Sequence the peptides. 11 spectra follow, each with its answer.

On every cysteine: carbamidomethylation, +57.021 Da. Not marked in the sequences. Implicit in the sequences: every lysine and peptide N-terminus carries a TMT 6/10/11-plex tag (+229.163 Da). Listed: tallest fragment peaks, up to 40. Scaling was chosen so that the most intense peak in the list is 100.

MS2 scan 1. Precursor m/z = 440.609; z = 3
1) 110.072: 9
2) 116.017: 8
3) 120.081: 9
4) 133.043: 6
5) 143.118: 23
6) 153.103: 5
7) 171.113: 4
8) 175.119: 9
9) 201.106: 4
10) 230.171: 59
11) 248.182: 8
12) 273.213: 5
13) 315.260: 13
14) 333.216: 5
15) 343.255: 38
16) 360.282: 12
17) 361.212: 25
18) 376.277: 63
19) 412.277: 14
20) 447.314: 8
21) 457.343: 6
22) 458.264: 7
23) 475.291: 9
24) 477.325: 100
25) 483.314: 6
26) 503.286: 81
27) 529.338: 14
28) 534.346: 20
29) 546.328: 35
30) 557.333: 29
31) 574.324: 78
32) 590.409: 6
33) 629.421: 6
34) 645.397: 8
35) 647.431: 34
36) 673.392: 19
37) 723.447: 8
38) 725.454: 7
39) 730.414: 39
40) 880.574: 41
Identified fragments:
133.043 → imm(C(cam))
143.118 → int. AV-CO
171.113 → int. AV
230.171 → intact tag
315.260 → a1
343.255 → b1
376.277 → y1
475.291 → a2
477.325 → y2
503.286 → b2
546.328 → a3
574.324 → b3
590.409 → y3
629.421 → y4-H2O
645.397 → a4
647.431 → y4
673.392 → b4
730.414 → b5
Leading candidate: ICAVGITK
Confidence: 99%
Intensity explained: 71%; Neutral mass: 1318.805 Da; Stretches of unproven order: none

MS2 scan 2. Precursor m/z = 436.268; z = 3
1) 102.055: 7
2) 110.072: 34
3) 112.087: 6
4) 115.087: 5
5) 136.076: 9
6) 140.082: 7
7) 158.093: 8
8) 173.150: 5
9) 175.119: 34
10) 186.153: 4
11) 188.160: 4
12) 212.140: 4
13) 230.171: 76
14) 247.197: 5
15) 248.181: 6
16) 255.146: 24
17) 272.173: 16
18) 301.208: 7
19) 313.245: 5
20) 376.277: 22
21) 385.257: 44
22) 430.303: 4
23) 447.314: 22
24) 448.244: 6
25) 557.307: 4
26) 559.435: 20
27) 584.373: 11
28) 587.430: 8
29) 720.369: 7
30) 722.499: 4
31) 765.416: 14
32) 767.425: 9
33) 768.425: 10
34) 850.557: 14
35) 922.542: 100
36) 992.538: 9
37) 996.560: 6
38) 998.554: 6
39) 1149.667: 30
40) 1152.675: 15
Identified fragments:
112.087 → imm(R-NH3)
136.076 → imm(Y)
158.093 → y1-NH3
175.119 → y1
230.171 → intact tag
255.146 → y2-NH3
272.173 → y2
385.257 → y3
557.307 → y5
559.435 → a1
587.430 → b1
720.369 → y6
722.499 → a2
922.542 → b4
Leading candidate: KYGDIPR
Confidence: 99%
Intensity explained: 57%; Neutral mass: 1305.782 Da; Stretches of unproven order: G3-D4

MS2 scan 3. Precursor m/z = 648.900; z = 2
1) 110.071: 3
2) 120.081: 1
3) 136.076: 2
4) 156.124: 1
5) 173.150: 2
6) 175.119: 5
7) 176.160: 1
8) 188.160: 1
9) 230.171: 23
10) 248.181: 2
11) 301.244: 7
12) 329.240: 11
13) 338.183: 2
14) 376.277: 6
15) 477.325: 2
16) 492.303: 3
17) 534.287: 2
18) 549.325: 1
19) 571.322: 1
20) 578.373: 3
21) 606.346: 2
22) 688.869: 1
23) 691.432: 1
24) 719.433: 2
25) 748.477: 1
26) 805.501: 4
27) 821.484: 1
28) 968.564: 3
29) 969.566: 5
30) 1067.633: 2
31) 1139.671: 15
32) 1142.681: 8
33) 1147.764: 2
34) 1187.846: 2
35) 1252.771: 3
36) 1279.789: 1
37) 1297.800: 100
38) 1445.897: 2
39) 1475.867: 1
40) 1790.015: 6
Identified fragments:
136.076 → imm(Y)
230.171 → intact tag
301.244 → a1
329.240 → b1
376.277 → y1
477.325 → y2
492.303 → b2
549.325 → b3
578.373 → y3
606.346 → b4
691.432 → a5
719.433 → b5
748.477 → y5
805.501 → y6
968.564 → y7
Leading candidate: VYGGLTTK
Confidence: 99%
Intensity explained: 30%; Neutral mass: 1295.785 Da; Stretches of unproven order: none

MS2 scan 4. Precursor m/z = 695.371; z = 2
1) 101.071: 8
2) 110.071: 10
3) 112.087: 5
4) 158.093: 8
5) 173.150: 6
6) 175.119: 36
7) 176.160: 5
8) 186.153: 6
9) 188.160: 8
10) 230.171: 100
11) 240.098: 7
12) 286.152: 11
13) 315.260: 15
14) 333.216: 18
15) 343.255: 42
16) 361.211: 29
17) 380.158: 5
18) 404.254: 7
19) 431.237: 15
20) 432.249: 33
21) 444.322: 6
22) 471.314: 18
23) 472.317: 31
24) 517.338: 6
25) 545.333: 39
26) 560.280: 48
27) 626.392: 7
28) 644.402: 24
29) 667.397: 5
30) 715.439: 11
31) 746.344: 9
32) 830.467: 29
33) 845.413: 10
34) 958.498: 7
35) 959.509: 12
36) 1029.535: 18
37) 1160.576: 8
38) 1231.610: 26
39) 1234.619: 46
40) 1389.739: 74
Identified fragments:
101.071 → imm(Q)
112.087 → imm(R-NH3)
158.093 → y1-NH3
175.119 → y1
230.171 → intact tag
286.152 → y2-NH3
333.216 → a1
361.211 → b1
404.254 → a2
431.237 → y3
432.249 → b2
517.338 → a3
545.333 → b3
560.280 → y4
626.392 → b4-H2O
644.402 → b4
715.439 → b5
746.344 → y6
830.467 → b6
845.413 → y7
958.498 → y8
959.509 → b7
1029.535 → y9
1389.739 → prec
Leading candidate: MALVADEQQR
Confidence: 99%
Intensity explained: 70%; Neutral mass: 1388.727 Da; Stretches of unproven order: none

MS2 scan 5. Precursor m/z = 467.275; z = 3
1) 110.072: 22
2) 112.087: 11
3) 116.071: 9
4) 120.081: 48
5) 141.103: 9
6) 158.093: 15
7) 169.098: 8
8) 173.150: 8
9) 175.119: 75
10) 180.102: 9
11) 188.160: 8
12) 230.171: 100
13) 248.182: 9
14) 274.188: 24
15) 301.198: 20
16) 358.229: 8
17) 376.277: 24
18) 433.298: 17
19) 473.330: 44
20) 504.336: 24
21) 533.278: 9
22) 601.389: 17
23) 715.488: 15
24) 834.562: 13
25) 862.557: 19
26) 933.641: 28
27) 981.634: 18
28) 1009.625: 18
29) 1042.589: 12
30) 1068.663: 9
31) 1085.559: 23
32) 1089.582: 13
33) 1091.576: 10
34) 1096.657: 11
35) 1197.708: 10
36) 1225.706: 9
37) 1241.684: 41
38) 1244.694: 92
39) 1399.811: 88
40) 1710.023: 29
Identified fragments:
112.087 → imm(R-NH3)
120.081 → imm(F)
158.093 → y1-NH3
175.119 → y1
230.171 → intact tag
358.229 → b1
715.488 → b2
834.562 → a3
862.557 → b3
981.634 → a4
1009.625 → b4
1042.589 → y6
1068.663 → a5
1096.657 → b5
1197.708 → a6
1225.706 → b6
1399.811 → prec
Leading candidate: QKFFSER
Confidence: 99%
Intensity explained: 49%; Neutral mass: 1398.803 Da; Stretches of unproven order: none

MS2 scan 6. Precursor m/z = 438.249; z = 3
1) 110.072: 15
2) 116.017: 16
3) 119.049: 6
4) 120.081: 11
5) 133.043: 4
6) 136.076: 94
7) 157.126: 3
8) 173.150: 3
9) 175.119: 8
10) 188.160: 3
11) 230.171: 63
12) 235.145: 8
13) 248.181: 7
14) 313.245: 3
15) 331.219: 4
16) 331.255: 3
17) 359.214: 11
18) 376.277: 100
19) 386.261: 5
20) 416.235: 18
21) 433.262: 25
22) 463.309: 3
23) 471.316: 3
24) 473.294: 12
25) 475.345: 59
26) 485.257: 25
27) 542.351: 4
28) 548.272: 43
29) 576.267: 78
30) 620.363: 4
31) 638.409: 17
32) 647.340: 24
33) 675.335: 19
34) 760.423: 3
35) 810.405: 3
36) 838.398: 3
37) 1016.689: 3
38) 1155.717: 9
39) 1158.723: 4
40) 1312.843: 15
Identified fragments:
133.043 → imm(C(cam))
136.076 → imm(Y)
230.171 → intact tag
331.219 → a1
359.214 → b1
376.277 → y1
416.235 → b2
475.345 → y2
548.272 → a3
576.267 → b3
638.409 → y3
647.340 → a4
675.335 → b4
810.405 → a5
838.398 → b5
Leading candidate: EGCVYVK
Confidence: 99%
Intensity explained: 73%; Neutral mass: 1311.725 Da; Stretches of unproven order: none

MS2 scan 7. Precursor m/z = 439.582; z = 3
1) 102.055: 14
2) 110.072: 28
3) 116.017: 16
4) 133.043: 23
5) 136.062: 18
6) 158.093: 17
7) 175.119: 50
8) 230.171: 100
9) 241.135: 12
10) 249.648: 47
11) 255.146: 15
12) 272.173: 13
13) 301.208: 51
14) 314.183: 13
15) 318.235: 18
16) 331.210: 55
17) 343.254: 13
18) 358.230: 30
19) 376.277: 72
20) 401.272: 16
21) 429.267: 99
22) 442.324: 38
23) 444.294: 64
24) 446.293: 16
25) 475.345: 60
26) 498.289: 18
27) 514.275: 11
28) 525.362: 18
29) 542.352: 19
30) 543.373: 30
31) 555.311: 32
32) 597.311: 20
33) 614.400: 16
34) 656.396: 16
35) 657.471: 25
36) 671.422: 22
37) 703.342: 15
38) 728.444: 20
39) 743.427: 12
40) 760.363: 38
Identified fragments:
133.043 → imm(C(cam))
158.093 → y1-NH3
175.119 → y1
230.171 → intact tag
301.208 → b1
314.183 → y3-NH3
331.210 → y3
401.272 → a2
429.267 → b2
444.294 → y4
614.400 → y6
671.422 → y7
703.342 → b5
728.444 → y8
760.363 → b6
Leading candidate: AQCGGGLLGVR
Confidence: 99%
Intensity explained: 49%; Neutral mass: 1315.724 Da; Stretches of unproven order: G9-V10

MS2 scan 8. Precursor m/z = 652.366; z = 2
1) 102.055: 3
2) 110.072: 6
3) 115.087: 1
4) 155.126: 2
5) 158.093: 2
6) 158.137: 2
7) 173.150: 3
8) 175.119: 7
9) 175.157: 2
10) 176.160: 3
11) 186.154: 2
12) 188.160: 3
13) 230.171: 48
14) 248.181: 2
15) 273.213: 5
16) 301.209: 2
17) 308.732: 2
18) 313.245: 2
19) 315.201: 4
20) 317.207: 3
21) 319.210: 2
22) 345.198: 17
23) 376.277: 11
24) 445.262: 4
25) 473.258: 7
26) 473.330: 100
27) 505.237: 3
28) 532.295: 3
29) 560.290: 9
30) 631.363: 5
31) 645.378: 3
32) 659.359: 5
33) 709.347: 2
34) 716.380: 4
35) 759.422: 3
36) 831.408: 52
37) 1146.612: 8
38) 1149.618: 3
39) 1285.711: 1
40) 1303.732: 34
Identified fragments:
230.171 → intact tag
317.207 → a1
345.198 → b1
376.277 → y1
445.262 → a2
473.258 → b2
473.330 → y2
532.295 → a3
560.290 → b3
631.363 → a4
645.378 → y4
659.359 → b4
716.380 → b5
831.408 → b6
1303.732 → prec
Leading candidate: DQSVGDPK
Confidence: 99%
Intensity explained: 81%; Neutral mass: 1302.717 Da; Stretches of unproven order: none

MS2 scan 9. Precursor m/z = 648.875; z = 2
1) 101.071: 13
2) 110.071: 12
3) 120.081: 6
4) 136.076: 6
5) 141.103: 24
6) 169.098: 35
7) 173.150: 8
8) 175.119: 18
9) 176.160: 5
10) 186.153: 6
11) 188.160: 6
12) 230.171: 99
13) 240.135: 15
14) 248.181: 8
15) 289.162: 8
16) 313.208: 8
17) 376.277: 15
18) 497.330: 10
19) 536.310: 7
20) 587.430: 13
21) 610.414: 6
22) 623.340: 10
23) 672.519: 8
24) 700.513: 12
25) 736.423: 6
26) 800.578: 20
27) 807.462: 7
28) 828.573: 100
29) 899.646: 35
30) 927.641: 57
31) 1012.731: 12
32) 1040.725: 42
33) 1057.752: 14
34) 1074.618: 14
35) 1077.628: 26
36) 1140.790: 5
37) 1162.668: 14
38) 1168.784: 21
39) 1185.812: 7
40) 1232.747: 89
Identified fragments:
230.171 → intact tag
376.277 → y1
497.330 → b3-CH4SO
536.310 → y2
610.414 → b4-CH4SO
623.340 → y3
736.423 → y4
807.462 → y5
Leading candidate: M(ox)LALSCK
Confidence: 90%
Intensity explained: 19%; Neutral mass: 1295.735 Da; Stretches of unproven order: M1-L2

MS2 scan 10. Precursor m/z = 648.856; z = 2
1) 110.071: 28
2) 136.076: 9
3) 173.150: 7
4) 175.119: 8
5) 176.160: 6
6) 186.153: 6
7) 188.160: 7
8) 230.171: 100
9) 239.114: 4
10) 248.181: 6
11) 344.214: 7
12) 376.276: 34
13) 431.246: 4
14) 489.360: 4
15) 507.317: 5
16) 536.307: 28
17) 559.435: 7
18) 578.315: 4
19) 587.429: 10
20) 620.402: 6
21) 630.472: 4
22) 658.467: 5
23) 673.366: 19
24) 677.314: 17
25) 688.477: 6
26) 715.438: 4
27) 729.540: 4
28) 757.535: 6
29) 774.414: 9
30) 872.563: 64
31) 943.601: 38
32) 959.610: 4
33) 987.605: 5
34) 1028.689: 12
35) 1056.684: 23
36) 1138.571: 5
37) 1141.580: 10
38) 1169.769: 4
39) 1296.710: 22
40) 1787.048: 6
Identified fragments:
230.171 → intact tag
344.214 → b1
376.276 → y1
431.246 → b2
507.317 → y2
620.402 → y3
677.314 → b4
1296.710 → prec
Leading candidate: NSMDIMK
Confidence: 90%
Intensity explained: 35%; Neutral mass: 1295.697 Da; Stretches of unproven order: M3-D4

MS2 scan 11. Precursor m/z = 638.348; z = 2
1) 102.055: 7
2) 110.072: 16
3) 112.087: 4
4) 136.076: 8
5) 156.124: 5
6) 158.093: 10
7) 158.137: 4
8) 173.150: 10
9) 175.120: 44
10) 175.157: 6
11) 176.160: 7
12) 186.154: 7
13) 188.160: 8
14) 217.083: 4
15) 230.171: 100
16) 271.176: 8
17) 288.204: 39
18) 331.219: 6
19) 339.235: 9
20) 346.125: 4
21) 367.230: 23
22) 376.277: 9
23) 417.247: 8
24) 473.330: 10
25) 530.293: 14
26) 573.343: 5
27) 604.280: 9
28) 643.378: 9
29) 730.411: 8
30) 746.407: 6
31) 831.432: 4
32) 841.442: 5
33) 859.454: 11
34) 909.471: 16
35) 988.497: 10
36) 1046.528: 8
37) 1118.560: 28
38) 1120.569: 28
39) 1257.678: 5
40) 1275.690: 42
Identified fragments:
102.055 → imm(E)
110.072 → imm(H)
112.087 → imm(R-NH3)
136.076 → imm(Y)
158.093 → y1-NH3
175.120 → y1
217.083 → int. SE
230.171 → intact tag
271.176 → y2-NH3
288.204 → y2
339.235 → a1
346.125 → int. SEE
367.230 → b1
417.247 → y3
530.293 → b2
643.378 → b3
730.411 → b4
746.407 → y6
841.442 → b5-H2O
859.454 → b5
909.471 → y7
988.497 → b6
1275.690 → prec
Leading candidate: HYLSEELR
Confidence: 99%
Intensity explained: 72%; Neutral mass: 1274.681 Da; Stretches of unproven order: none

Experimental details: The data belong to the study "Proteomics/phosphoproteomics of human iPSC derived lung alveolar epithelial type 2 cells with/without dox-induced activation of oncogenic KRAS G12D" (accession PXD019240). This sample is of Homo sapiens origin. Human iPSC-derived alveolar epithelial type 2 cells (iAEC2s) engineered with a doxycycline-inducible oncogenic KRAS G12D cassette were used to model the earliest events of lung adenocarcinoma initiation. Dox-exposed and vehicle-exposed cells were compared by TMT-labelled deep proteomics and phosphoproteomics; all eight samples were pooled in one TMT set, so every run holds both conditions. The digest was prepared with trypsin. The mass spectrometer used for acquisition was Q Exactive HF-X. Note that fragments of known charge are reported as if singly charged.